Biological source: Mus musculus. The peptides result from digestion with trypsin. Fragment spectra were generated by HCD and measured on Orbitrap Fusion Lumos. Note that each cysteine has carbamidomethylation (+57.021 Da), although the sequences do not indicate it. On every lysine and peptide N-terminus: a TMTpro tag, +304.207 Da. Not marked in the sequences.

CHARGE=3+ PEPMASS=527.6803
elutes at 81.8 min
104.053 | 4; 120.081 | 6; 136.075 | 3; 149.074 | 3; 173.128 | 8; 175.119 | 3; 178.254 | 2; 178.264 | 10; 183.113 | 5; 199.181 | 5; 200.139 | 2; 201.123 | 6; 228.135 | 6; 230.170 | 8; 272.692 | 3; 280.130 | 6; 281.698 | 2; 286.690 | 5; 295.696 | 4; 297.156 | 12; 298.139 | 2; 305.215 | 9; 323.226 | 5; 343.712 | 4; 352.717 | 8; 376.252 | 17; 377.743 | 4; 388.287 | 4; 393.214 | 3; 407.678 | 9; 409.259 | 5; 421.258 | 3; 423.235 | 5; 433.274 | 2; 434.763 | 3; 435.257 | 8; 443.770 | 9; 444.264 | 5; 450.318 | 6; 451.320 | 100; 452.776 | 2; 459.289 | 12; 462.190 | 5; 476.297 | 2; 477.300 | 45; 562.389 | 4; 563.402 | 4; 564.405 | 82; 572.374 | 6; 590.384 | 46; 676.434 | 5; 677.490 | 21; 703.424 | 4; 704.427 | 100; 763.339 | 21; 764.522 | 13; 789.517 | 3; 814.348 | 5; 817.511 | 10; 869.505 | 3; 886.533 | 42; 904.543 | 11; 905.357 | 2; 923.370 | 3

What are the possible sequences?
ATLNLSLLK, very strong, 99%

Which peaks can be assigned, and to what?
y1 451.320, y2 564.405, y3 677.490, y4 764.522, b1 376.252, b2 477.300, b3 590.384, b4 704.427, b5 817.511, b6 904.543, b2-H2O 459.289, b3-H2O 572.374, b6-H2O 886.533, a3 562.389, a4 676.434, a5 789.517, int(LS-CO) 173.128, int(LS-H2O) 183.113, int(LN-CO) 200.139, int(LS) 201.123, int(LN) 228.135, whole tag 305.215

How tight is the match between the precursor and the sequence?
We calculate m/z 527.6792, so the error is +2.1 ppm.

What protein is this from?
Thiosulfate sulfurtransferase (Tst, P52196), residues 155 to 163.

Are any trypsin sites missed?
No missed sites.

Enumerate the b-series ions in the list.
b1, b2, b3, b4, b5 and b6.